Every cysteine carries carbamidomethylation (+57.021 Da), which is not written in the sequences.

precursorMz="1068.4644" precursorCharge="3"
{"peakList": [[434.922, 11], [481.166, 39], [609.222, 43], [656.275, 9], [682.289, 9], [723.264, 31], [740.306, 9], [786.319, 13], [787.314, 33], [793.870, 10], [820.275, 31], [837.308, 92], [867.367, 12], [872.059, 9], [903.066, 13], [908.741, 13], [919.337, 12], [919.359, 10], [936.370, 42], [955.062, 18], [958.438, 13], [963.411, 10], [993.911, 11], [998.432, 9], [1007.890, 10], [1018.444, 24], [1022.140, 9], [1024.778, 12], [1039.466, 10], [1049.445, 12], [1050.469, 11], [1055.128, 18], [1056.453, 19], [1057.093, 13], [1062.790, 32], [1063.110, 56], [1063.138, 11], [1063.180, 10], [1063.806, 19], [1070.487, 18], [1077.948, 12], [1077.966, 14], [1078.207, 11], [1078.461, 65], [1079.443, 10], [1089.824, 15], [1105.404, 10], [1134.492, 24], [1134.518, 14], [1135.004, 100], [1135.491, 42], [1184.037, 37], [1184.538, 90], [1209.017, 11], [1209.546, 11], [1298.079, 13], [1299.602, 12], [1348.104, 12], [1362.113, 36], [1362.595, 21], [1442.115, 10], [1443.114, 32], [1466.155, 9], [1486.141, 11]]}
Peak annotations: 837.308 -> y7, 1184.538 -> b21++ 13C, 609.222 -> y5, 936.370 -> y8, 481.166 -> y4, 1184.037 -> b21++, 1362.113 -> b24++, 787.314 -> b7, 1062.790 -> parent-NH3+++, 723.264 -> y6, 820.275 -> y7-NH3, 1077.966 -> b19++, 1134.518 -> b20++, 1298.079 -> b23++, 1049.445 -> y9, 1209.017 -> y21++, 919.359 -> y8-NH3, 1442.115 -> b25++, 1039.466 -> y18++, 656.275 -> b6
Sequence: CIHSSAMPQNYQDSLGHEVIVNNQCSTN
P(correct): 0.90
Molecular formula: C130H203N41O48S3
Theoretical neutral mass: 3202.3866 Da
Error: -4.8 ppm
Backbone bonds with an ion: 10 of 27
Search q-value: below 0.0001
Order taken from the database: C1-A6, P8-N10, Y11-V19, S26-N28

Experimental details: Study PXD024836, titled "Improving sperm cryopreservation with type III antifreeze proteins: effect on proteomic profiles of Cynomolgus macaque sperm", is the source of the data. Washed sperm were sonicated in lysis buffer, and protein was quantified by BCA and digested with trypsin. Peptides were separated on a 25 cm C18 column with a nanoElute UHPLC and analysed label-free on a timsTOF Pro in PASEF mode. Recorded for this sample: organism: Macaca fascicularis; material: sperm. Enzyme: trypsin. Instrument: timsTOF Pro.